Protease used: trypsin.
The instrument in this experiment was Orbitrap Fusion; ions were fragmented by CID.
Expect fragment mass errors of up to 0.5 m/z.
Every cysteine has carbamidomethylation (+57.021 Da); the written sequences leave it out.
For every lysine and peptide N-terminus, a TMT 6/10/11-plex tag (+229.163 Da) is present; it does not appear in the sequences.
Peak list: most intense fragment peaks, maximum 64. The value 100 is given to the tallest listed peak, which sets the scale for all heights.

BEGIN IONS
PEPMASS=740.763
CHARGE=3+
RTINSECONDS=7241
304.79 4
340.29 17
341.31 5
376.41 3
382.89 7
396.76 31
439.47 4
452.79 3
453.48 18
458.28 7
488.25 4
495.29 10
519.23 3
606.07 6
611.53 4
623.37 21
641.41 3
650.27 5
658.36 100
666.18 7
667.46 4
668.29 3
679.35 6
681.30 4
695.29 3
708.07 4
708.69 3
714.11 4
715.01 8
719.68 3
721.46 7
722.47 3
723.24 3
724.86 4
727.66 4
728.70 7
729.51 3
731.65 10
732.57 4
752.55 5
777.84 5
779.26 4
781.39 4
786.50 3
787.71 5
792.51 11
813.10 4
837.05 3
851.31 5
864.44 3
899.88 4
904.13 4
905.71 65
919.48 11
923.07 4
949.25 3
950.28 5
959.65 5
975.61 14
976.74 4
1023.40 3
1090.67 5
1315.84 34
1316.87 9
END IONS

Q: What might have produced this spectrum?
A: QHIAIIPQDPVLFSGSLR
Certainty: very strong

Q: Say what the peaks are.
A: b4++ 340.29 | b5++ 396.76 | b6++ 453.48 | y9++ 488.25 | b2 495.29 | y5 519.23 | b9++ 623.37 | y12++ 658.36 | b4 679.35 | y13++ 715.01 | b11++ 721.46 | b5 792.51 | b6 905.71 | y9 975.61 | y9 isotope 976.74 | y10 1090.67 | y12 1315.84 | y12 isotope 1316.87

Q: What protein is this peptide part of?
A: Multidrug resistance-associated protein (PAPYR_3321, A0ABQ8UMA8), residues 1322 to 1339.

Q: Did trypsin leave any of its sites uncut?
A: No.